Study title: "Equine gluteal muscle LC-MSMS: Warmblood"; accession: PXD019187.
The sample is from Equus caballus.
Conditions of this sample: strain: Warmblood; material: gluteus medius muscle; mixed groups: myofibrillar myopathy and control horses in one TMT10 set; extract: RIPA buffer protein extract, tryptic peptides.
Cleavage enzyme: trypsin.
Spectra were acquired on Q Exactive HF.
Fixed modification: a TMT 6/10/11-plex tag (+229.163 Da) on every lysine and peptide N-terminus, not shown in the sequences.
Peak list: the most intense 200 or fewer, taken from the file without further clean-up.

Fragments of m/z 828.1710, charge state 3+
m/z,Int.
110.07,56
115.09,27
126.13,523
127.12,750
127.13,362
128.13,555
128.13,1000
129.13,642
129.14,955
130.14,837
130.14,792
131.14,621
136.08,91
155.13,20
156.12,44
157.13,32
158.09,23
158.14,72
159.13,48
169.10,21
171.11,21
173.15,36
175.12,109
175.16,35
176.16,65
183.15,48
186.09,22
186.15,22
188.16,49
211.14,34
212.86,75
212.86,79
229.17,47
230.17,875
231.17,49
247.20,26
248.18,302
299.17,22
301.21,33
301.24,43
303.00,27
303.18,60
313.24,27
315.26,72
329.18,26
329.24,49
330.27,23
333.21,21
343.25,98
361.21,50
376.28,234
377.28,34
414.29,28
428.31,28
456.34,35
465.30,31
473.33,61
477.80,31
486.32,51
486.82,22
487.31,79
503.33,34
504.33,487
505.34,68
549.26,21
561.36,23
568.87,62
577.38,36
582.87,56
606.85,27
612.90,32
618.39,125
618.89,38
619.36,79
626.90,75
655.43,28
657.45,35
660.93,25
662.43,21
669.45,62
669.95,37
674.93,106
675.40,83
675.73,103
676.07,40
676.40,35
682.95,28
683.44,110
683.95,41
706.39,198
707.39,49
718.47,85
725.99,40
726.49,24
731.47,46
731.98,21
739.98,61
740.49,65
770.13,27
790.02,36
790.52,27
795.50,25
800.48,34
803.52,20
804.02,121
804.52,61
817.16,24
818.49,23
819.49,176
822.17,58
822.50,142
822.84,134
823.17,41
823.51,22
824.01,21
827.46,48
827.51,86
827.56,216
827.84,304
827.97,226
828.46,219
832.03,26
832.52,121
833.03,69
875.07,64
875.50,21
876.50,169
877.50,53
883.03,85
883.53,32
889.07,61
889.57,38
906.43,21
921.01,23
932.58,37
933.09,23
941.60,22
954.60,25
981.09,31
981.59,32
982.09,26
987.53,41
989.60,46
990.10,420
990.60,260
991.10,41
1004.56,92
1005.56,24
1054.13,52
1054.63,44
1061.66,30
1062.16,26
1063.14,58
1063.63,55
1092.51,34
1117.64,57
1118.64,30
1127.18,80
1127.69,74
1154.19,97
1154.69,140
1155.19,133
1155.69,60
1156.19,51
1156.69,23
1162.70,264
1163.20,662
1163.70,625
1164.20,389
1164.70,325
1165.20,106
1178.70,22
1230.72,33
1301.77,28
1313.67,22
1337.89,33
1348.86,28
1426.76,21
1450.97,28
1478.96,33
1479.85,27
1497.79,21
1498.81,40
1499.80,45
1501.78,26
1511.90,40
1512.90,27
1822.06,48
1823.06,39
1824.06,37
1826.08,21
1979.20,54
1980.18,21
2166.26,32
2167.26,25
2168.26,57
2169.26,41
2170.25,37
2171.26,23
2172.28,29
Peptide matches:
#1 MKPRPIAILQGLSDQK (firm, 99%)
Mods: only the fixed ones
Chemical formula: C103[13C]12H199N26[15N]3O28S
Theoretical neutral mass: 2481.5074 Da
Backbone bonds with an ion: 13 of 15
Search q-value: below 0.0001
Protein's organism: Equus caballus
Precursor neutral mass: 2481.491 Da
Labelled peaks: tag reporter 126.13 | tag reporter 127.12 | tag reporter 127.13 | tag reporter 128.13 | tag reporter 128.13 | tag reporter 129.13 | tag reporter 129.14 | tag reporter 130.14 | tag reporter 130.14 | tag reporter 131.14 | int. QG-CO 158.09 | int. GL 171.11 | int. PI-CO 183.15 | int. QG 186.09 | int. PI 211.14 | cleaved tag 230.17 | cleaved tag M+1 231.17 | int. LQG 299.17 | a1 333.21 | b1 361.21 | y1 376.28 | y1 M+1 377.28 | b4-NH3++ 477.80 | b4++ 486.32 | b4++ M+1 486.82 | y2-NH3 487.31 | y2 504.33 | y2 M+1 505.34 | b6-NH3++ 582.87 | b7-NH3++ 618.39 | b7-NH3++ M+1 618.89 | y3 619.36 | b7++ 626.90 | b8-NH3++ 674.93 | b8++ 683.44 | b8++ M+1 683.95 | y4 706.39 | y4 M+1 707.39 | b2 718.47 | b9-NH3++ 731.47 | b9-NH3++ M+1 731.98 | b9++ 739.98 | b9++ M+1 740.49 | b10-NH3++ 795.50 | b10++ 804.02 | b10++ M+1 804.52 | precursor-H2O+++ 822.17 | precursor-NH3+++ 822.50 | precursor-NH3+++ M+1 822.84 | precursor-NH3+++ M+2 823.17 | precursor-NH3+++ M+3 823.51 | b11++ 832.52 | b11++ M+1 833.03 | y6 876.50 | y6 M+1 877.50 | y14++ 883.03 | y14++ M+1 883.53 | b12++ 889.07 | b12++ M+1 889.57 | b13++ 932.58 | b13++ M+1 933.09 | b4-NH3 954.60 | b14-H2O++ 981.09 | b14-H2O++ M+1 981.59 | b14-H2O++ M+2 982.09 | y7-NH3 987.53 | b14++ 990.10 | b14++ M+1 990.60 | b14++ M+2 991.10 | y7 1004.56 | y7 M+1 1005.56 | b15++ 1054.13 | b15++ M+1 1054.63 | y15++ 1061.66 | y15++ M+1 1062.16 | y8 1117.64 | y8 M+1 1118.64 | y9 1230.72 | y10 1301.77 | b8-NH3 1348.86 | a9 1450.97 | b9 1478.96 | y12 1511.90 | y12 M+1 1512.90 | b14 1979.20 | b14 M+1 1980.18